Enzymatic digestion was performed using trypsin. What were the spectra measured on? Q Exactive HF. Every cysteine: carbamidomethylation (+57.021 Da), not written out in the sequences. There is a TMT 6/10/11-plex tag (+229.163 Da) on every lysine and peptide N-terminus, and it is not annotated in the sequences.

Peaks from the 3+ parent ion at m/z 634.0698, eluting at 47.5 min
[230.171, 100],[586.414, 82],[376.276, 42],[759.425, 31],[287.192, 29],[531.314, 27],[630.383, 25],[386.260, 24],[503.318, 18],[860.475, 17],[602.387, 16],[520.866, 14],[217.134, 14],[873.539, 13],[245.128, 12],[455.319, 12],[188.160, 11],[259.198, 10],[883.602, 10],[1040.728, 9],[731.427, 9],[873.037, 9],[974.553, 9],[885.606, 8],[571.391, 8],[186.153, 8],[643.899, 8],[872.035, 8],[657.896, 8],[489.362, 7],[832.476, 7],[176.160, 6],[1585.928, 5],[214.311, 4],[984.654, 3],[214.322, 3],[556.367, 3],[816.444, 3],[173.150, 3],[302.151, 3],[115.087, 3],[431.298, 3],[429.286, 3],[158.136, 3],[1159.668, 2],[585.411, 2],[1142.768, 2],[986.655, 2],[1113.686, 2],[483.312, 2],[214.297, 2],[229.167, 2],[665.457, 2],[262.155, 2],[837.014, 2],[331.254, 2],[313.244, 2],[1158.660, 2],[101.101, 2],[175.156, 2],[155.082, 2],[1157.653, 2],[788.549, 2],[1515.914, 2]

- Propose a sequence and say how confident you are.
  GPFVETPKPIK
Confidence: 99%

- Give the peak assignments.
  internal PF-CO (217.134); whole tag (230.171); internal PF (245.128); a1 (259.198); b1 (287.192); y1 (376.276); internal PK (455.319); y2 (489.362); a3 (503.318); y5++ (520.866); b3 (531.314); internal TPK (556.367); y6++ (571.391); y3 (586.414); a4 (602.387); b4 (630.383); b8++ (657.896); internal PKPI (665.457); a5 (731.427); b5 (759.425); a6 (832.476); b6 (860.475); y5 (1040.728)

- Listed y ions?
  y1, y2, y3, y5 and y6.